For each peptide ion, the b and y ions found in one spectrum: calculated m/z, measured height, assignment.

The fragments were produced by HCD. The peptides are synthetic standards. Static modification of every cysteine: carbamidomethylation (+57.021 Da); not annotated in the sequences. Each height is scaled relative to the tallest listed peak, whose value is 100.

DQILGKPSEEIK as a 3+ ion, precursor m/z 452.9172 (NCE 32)
-----
147.113 [17] y1
244.093 [57] b2
260.197 [19] y2
351.687 [13] y6 2+
357.177 [6] b3
389.239 [3] y3
415.735 [8] y7 2+
444.245 [17] y8 2+
500.787 [31] y9 2+
518.282 [4] y4
557.329 [10] y10 2+
605.314 [8] y5
702.367 [100] y6
830.462 [3] y7
887.483 [26] y8
1000.567 [4] y9
-----

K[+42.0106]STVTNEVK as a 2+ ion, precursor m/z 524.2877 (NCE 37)
-----
147.113 [44] y1
246.181 [56] y2
258.145 [62] b2
359.193 [39] b3
375.224 [19] y3
458.261 [4] b4
489.267 [36] y4
559.309 [3] b5
590.314 [94] y5
673.352 [4] b6
689.383 [42] y6
790.430 [100] y7
802.394 [6] b7
877.463 [95] y8
-----

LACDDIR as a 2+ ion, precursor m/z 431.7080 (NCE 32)
-----
175.119 [17] y1
185.128 [18] b2
288.203 [100] y2
339.647 [9] y5 2+
345.159 [2] b3
403.230 [17] y3
518.257 [18] y4
678.288 [80] y5
749.325 [81] y6
-----